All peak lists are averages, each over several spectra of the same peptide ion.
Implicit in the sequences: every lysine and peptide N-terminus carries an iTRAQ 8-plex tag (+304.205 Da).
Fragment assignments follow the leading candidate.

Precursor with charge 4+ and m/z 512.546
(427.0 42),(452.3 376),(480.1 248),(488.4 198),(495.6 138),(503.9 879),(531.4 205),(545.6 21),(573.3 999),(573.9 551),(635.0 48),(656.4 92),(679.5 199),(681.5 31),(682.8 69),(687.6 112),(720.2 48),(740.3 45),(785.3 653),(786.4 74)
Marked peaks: {"b4": 785.3, "b1": 452.3, "y3": 679.5, "y9-H2O(2+)": 687.6, "b3": 656.4, "b4 M+1": 786.4}
Candidate: FGFEVNTLRPMK
Conf.: 90%
Formula: C80[13C]14H151N23[15N]2O23S | Share of listed intensity explained: 30% | Source protein: Glutamate--cysteine ligase, chloroplastic (GSH1, P46309) | Residues: 117-128 | Organism: Arabidopsis thaliana

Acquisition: The material is from Arabidopsis thaliana. Fragment ions were generated by CID. Fragment masses are of low resolution, good to about 0.5 m/z.